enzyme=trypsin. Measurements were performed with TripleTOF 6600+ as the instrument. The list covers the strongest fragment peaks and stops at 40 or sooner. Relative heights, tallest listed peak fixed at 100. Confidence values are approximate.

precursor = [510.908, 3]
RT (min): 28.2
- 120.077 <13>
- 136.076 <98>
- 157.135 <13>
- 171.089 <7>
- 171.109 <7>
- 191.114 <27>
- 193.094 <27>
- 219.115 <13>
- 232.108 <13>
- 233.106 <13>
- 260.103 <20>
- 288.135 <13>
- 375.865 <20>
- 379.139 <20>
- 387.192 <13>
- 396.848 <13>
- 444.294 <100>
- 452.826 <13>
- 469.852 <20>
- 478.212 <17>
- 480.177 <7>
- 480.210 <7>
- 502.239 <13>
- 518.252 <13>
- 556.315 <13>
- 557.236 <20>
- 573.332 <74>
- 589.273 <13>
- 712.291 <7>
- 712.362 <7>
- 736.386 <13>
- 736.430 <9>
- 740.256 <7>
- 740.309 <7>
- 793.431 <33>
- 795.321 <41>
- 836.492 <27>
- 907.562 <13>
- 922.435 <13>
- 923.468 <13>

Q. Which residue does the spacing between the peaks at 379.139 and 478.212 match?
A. Observed 99.073, residue mass 99.068, matched to valine (V).

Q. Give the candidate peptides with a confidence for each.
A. AFC(cam)VMEGYEGLVR
Chance of being right: 99%

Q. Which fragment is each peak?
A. y4 (444.294), immonium Y (136.076), y5 (573.332), b7 (795.321), y7 (793.431), b3 (379.139), b4 (478.212), b2 (219.115), y9-H2O(2+) (518.252), y5-NH3 (556.315), y6 (736.386)